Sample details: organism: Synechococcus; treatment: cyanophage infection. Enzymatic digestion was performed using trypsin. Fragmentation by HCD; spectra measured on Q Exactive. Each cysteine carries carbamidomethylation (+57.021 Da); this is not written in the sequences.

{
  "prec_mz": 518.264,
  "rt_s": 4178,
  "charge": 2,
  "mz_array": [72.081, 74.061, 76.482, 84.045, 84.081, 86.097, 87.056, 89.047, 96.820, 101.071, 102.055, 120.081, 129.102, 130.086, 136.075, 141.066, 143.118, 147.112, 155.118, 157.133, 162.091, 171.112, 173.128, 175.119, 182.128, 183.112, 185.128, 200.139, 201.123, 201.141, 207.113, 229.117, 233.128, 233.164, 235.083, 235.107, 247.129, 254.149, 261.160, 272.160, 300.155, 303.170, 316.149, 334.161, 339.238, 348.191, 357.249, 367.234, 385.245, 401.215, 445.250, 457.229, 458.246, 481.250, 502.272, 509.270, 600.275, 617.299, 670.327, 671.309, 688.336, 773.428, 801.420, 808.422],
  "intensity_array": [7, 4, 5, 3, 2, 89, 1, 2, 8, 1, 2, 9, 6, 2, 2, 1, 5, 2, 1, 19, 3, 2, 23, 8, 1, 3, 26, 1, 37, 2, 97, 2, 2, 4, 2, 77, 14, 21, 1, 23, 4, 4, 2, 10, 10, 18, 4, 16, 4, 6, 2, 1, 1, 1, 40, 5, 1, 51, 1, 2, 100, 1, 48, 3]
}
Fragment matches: immonium L/I = 86.10 | immonium N = 87.06 | immonium F = 120.08 | internal IA-CO = 157.13 | y1 = 175.12 | internal IA = 185.13 | a2 = 207.11 | internal FI-CO = 233.16 | b2 = 235.11 | internal FI = 261.16 | internal IAD = 300.16 | b3 = 348.19 | y7++ = 401.22 | y3 = 445.25 | y4 = 502.27 | y5-NH3 = 600.28 | y5 = 617.30 | y6-H2O = 670.33 | y6-NH3 = 671.31 | y6 = 688.34 | y7 = 801.42
Interpretation: SFIADGNK[+27.9949]R
Match confidence: 90%
PTMs: formylation on K8; Molecular formula: C44H70N14O15; Monoisotopic mass: 1034.5145 Da; Share of listed intensity explained: 71%; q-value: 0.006; Order taken from the database: S1-F2, N7-K8